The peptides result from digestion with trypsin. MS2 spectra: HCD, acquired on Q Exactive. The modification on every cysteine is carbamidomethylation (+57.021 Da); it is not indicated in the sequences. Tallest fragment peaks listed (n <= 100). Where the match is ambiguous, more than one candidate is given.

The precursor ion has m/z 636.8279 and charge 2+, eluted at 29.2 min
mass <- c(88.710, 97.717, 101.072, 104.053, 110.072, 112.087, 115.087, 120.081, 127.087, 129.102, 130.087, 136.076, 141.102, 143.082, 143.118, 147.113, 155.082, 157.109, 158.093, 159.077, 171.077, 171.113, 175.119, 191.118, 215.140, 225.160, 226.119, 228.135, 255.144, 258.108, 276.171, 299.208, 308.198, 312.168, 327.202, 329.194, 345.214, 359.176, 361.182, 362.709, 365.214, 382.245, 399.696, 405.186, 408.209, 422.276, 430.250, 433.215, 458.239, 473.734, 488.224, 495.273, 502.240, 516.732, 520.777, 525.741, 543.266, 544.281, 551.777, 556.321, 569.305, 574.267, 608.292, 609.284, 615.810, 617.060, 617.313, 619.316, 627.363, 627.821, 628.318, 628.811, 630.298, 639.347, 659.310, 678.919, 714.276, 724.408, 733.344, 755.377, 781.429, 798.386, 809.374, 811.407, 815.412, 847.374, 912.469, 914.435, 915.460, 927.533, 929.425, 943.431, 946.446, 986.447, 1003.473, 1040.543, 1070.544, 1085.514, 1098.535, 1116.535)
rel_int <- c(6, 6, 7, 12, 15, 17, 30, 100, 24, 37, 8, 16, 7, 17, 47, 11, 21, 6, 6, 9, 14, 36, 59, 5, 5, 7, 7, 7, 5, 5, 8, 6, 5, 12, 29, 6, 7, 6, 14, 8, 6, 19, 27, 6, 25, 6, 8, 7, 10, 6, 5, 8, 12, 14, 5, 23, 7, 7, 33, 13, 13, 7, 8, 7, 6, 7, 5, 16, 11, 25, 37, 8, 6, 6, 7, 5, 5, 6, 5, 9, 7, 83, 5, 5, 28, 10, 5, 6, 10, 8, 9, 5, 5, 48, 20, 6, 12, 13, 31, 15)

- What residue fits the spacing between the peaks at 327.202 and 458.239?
  Gap 131.037: methionine (M), residue mass 131.040.

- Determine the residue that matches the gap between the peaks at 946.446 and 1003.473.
  The gap equals 57.027 and corresponds to glycine (G), which has a residue mass of 57.021.

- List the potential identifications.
  GIVGMP[Oxidation]GQRGER
Estimated confidence: 99%
Next best: nothing close

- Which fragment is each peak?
  175.119 (y_1), 361.182 (y_3), 815.412 (y_7), 408.209 (y_7^2), 946.446 (y_8), 473.734 (y_8^2), 1003.473 (y_9), 502.240 (y_9^2), 551.777 (y_10^2), 171.113 (b_2), 327.202 (b_4), 458.239 (b_5), 628.318 (b_7), 912.469 (b_9), 1098.535 (b_11), 157.109 (y_1-H2O), 158.093 (y_1-NH3), 798.386 (y_7-NH3), 399.696 (y_7-NH3^2), 929.425 (y_8-NH3), 986.447 (y_9-NH3), 1085.514 (y_10-NH3), 543.266 (y_10-NH3^2), 143.118 (a_2), 299.208 (a_4), 430.250 (a_5), 1070.544 (a_11), 627.821 (precursor-H2O^2), 143.082 (internal P[Oxidation]G-CO), 171.077 (internal P[Oxidation]G), 101.072 (Imm-Q), 104.053 (Imm-M), 112.087 (Imm-R-NH3)

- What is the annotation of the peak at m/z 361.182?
  m/z 361.182 is y_3: the last 3 residues (GER), charge 1+.

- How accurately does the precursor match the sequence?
  m/z calculated: 636.8275. Resulting error: +0.6 ppm.

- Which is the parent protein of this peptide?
  Collagen alpha-2(V) chain (COL5A2, P05997), residues 993 to 1004.